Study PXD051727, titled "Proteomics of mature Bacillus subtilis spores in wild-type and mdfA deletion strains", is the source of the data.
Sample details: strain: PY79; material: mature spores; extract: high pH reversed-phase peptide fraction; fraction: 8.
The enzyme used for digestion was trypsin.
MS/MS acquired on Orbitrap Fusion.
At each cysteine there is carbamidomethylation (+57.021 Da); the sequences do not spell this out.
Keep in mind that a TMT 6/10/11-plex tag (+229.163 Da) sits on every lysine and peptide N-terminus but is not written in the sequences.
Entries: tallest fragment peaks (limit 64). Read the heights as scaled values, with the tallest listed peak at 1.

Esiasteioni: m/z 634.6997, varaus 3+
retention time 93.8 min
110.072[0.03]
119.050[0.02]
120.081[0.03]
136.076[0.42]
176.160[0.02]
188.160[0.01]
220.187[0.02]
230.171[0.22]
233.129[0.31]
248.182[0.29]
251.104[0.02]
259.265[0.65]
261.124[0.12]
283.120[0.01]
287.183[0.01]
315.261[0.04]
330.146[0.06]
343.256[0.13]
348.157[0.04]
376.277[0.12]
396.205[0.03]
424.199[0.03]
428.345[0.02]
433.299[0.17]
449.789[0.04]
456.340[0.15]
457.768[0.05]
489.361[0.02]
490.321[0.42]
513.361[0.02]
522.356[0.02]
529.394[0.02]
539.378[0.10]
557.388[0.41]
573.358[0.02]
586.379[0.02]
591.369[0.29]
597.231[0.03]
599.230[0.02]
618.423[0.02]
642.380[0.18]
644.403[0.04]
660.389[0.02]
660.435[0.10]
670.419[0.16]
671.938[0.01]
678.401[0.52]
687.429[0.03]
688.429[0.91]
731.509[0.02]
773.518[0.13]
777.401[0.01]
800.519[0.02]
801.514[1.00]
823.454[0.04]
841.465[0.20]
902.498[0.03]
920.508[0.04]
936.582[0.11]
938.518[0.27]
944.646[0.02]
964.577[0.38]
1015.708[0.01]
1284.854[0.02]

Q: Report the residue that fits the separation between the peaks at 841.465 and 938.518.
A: That is a gap of 97.053, so it matches proline (P) (residue mass 97.053).

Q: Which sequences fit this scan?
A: LLTMLYPYSTGGK, 0.99

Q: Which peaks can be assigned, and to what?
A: [(801.514, "b5"), (688.429, "b4"), (678.401, "y5"), (490.321, "y3"), (136.076, "Imm-Y"), (557.388, "b3"), (964.577, "b6"), (233.129, "internal YP-CO"), (591.369, "y4"), (938.518, "y7"), (230.171, "tag ion"), (841.465, "y6"), (433.299, "y2"), (670.419, "b4-H2O"), (456.340, "b2"), (773.518, "a5"), (343.256, "b1"), (376.277, "y1"), (261.124, "internal YP"), (936.582, "a6"), (539.378, "b3-H2O"), (660.435, "a4"), (330.146, "internal PYS-H2O"), (920.508, "y7-H2O"), (315.261, "a1"), (348.157, "internal PYS"), (823.454, "y6-H2O"), (573.358, "y4-H2O"), (251.104, "internal YS"), (529.394, "a3"), (660.389, "y5-H2O"), (428.345, "a2"), (287.183, "y4-H2O^2+")]

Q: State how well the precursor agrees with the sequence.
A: Expected m/z 634.6985; deviation +1.8 ppm.

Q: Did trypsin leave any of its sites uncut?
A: No missed cleavages.